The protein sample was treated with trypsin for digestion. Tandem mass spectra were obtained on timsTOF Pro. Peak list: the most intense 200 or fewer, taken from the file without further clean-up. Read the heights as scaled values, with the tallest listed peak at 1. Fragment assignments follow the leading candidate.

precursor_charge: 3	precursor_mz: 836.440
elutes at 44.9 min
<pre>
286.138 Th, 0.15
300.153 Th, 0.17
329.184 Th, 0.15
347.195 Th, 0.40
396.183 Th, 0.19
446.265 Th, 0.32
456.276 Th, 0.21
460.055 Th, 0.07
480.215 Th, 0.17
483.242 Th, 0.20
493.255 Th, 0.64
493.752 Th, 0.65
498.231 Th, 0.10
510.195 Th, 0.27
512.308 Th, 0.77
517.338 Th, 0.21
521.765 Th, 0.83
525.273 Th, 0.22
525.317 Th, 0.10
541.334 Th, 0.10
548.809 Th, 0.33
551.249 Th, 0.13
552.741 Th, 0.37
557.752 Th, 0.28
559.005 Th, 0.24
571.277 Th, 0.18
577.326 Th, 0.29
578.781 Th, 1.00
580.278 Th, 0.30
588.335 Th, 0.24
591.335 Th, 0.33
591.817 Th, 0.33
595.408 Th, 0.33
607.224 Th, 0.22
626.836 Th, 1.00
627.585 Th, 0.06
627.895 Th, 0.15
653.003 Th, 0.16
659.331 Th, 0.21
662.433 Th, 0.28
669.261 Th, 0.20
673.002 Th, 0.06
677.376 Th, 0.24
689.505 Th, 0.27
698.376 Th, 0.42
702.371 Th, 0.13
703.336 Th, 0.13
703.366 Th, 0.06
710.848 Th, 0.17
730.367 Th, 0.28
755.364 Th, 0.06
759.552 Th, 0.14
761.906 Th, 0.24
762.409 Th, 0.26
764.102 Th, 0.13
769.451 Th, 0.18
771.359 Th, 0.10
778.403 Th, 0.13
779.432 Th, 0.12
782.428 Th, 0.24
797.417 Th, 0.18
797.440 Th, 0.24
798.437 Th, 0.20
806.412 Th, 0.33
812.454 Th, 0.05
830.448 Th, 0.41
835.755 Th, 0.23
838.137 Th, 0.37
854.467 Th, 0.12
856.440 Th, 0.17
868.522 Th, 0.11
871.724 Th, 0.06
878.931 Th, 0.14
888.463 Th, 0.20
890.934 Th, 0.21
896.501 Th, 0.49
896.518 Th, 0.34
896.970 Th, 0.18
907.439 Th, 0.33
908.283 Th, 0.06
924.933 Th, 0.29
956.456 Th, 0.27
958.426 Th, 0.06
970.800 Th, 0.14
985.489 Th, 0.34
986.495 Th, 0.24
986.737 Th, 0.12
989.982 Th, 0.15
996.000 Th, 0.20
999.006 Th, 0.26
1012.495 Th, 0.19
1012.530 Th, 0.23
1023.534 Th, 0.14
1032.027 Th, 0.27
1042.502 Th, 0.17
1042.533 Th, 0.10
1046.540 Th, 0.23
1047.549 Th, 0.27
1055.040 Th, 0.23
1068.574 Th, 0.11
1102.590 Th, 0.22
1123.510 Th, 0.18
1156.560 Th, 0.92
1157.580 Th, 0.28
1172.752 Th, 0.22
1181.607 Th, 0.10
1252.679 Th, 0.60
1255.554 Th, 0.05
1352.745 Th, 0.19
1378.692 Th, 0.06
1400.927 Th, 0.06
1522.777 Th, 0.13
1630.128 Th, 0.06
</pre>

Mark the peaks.
347.195	y3 +EAK
446.265	y4 +V
588.335	y6 +AA
702.371	y7 +N
985.489	y10 +PEG
493.255	y10²⁺
1042.502	y11 +G
521.765	y11²⁺
1156.560	y12 +N
578.781	y12²⁺
806.412	y17²⁺
1055.040	y22²⁺
286.138	b3 +VGE
512.308	b5 +LI
698.376	b7 +GE
797.440	b8 +V
896.501	b9 +V
1068.574	b11 +N[+0.9840]G
1252.679	b13 +LA
329.184	y3-H2O
896.970	y19-NH3²⁺
989.982	y21-NH3²⁺
1046.540	y22-NH3²⁺
1102.590	y23-H2O²⁺
779.432	b8-H2O
769.451	a8
830.448	precursor-H2O³⁺
300.153	int. GEL
493.752	y10²⁺ iso1
798.437	b8 iso1
986.495	y10 iso1

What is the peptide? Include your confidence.
VGELIGEVVN[+0.9840]GLAVNGPEGNAAVEAK, probability 0.95

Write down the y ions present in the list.
y3, y4, y6, y7, y10, y11, y12, y17 and y22.

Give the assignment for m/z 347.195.
The ion at m/z 347.195 is y3, corresponding to the last 3 residues (EAK), charge 1+.

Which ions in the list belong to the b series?
b3, b5, b7, b8, b9, b11 and b13.

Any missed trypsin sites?
None present.